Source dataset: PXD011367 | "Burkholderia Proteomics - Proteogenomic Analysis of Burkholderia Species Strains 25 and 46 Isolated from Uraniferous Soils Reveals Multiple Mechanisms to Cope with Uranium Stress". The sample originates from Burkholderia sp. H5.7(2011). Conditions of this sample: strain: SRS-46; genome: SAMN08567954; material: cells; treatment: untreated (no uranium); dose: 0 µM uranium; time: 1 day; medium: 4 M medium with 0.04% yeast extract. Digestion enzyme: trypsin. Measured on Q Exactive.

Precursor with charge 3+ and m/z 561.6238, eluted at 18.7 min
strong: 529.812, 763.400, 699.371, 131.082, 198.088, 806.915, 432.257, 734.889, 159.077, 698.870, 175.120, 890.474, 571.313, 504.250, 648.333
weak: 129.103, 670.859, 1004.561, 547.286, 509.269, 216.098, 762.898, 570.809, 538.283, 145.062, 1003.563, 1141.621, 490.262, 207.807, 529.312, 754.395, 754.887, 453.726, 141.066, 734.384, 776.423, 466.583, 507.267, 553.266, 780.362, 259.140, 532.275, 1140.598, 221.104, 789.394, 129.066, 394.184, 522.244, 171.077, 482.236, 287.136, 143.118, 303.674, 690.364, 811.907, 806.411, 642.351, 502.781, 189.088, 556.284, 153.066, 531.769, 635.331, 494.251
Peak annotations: -
Proposed sequence: unassigned
Observed mass: 1681.850 Da